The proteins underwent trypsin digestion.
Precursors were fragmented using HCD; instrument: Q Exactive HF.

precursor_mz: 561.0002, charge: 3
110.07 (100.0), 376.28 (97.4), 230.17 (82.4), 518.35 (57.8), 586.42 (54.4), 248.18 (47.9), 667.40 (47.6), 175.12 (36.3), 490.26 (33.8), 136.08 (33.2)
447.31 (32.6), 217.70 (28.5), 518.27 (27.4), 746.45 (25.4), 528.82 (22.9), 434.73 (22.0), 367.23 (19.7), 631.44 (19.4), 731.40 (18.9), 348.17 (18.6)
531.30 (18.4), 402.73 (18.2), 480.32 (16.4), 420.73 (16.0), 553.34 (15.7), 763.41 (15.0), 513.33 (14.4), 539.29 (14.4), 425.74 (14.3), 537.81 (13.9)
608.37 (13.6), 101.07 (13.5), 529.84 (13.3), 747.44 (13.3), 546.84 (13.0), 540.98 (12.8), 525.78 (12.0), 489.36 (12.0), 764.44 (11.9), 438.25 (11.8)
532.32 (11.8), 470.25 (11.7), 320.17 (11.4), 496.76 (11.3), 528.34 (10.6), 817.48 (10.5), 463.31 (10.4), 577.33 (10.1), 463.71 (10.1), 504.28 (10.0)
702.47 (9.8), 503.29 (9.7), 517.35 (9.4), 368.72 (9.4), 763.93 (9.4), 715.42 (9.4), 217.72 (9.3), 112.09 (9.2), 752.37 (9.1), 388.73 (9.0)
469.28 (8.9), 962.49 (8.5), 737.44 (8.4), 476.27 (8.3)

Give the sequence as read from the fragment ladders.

The precursor is at m/z 561.0002, its charge is 3+, and its neutral mass is 1679.979 Da.

y series, C-terminal residue first, counted from water plus a proton (19.018):
y1 376.28: +357.26 = K(+229.16)
y2 447.31: +71.03 = A
y3 518.35: +71.04 = A
y4 631.44: +113.09 = L/I
y5 702.47: +71.03 = A
Last y ion to MH+: 978.52 = a gap, left open

b series (read from the N-terminus; start 1.007, a proton):
b1 367.23: +366.22 = H with the terminal +229.16
b2 480.32: +113.09 = L/I
b3 608.37: +128.05 = Q

Between the cleavages of b 608.37 and y 702.47, by the precursor mass: 371.15 = a gap, left open

Reading, N- to C-terminus: [TMT6plex]-HLQ(371.15 Da)ALAAK[TMT6plex] (unresolved stretches are given as masses). Each L may be isoleucine.

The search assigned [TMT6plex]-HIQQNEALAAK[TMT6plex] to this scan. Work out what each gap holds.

371.15 = QNE (calculated 371.144)
Calculated mass 1679.972 Da; observed 1679.979 Da.

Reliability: 0.99
Ions assigned: y(1) +K[TMT6plex] 376.28 | y(2) +A 447.31 | y(3) +A 518.35 | y(4) +L 631.44 | y(5) +A 702.47 | b(1) +[TMT6plex]-H 367.23 | b(2) +I 480.32 | b(3) +Q 608.37 | b(4)++ +Q 368.72 | b(5)++ +N 425.74 | b(6)++ +E 490.26 | b(7)++ +A 525.78 | b(6)-NH3 962.49 | Q immonium 101.07 | H immonium 110.07 | intact tag 230.17